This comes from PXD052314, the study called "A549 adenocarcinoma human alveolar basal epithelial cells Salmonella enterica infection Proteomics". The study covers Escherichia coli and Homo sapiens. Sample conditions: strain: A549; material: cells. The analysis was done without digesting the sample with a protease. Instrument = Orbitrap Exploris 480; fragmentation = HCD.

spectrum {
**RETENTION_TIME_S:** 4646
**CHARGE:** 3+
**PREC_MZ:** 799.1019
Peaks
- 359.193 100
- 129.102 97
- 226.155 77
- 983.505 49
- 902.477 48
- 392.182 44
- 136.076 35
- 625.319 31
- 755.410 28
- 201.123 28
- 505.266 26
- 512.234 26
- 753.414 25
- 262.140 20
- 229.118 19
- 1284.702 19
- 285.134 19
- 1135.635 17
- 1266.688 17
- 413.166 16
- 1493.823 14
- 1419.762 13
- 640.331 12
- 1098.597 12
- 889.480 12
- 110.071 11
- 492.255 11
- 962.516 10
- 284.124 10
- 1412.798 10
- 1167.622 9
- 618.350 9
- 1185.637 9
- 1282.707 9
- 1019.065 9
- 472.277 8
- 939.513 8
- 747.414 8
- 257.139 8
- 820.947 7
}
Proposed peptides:
1. DLYLIHFPVSVKPGEEVIPKD | almost certain
Chemical formula: C113H175N25O32
Precursor mass error: +0.2 ppm
Matched intensity: 81%
Cleavages seen: 13 of 20
Labelled peaks: 262.14 y2 +KD, 359.19 y3 +P, 472.28 y4 +I, 983.51 y9, 492.26 y9++, 1493.82 y14, 747.41 y14++, 820.95 y15++ +F, 889.48 y16++ +H, 229.12 b2 +DL, 392.18 b3 +Y, 505.27 b4 +L, 618.35 b5 +I, 755.41 b6 +H, 902.48 b7 +F, 1098.60 b9 +PV, 1185.64 b10 +S, 1284.70 b11 +V, 1412.80 b12 +K, 962.52 b17++, 1019.07 b18++ +I, 1167.62 b10-H2O, 1266.69 b11-H2O, 201.12 a2, 226.16 int KP, 257.14 int HF-CO, 284.12 int PGE, 285.13 int HF, 413.17 int PGEE, 512.23 int PGEEV, 625.32 int PGEEVI, 110.07 immonium H, 136.08 immonium Y